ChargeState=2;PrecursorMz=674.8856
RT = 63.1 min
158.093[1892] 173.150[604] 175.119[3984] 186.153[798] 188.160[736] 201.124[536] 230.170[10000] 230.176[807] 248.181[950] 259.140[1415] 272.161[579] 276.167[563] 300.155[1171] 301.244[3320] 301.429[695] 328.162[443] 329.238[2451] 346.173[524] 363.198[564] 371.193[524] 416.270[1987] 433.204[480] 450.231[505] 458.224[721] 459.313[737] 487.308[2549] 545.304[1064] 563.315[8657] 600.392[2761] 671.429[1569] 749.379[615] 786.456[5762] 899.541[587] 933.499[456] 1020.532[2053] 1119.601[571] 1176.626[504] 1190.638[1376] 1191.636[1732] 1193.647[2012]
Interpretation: [TMT6plex]-VSALADLSSTR
Estimated probability: 0.99
Other candidates: none
Mods: a TMT 6/10/11-plex tag on the N-terminus
Molecular formula: C54[13C]4H102N15[15N]O20
Calculated monoisotopic mass: 1347.7561 Da
Error: +0.4 ppm
Observed mass: 1347.757 Da
Residues whose order the peaks leave open: none
Peaks accounted for:
175.119  y(1)
276.167  y(2)
363.198  y(3)
450.231  y(4)
563.315  y(5)
749.379  y(7)
933.499  y(9)
1020.532  y(10)
329.238  b(1)
416.270  b(2)
487.308  b(3)
600.392  b(4)
671.429  b(5)
786.456  b(6)
899.541  b(7)
158.093  y(1)-NH3
259.140  y(2)-NH3
346.173  y(3)-NH3
433.204  y(4)-NH3
545.304  y(5)-H2O
301.244  a(1)
459.313  a(3)
201.124  int(LS)
272.161  int(SAL)
300.155  int(LAD)
371.193  int(ALAD)
230.170  intact tag

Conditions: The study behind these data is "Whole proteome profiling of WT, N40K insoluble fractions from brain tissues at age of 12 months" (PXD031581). Material from Mus musculus was analysed. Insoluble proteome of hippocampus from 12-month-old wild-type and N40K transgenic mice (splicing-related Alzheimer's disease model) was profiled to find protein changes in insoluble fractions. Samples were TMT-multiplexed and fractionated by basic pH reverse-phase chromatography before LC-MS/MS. Sample conditions: run type: fraction series; material: hippocampus; time: 12 months of age; extract: RIPA-insoluble fraction (8 M urea, 2% SDS); tmt mix: wild type and N40K transgenic; fraction: 15. Digestion enzyme: trypsin. Fragmentation by HCD; spectra measured on Q Exactive HF.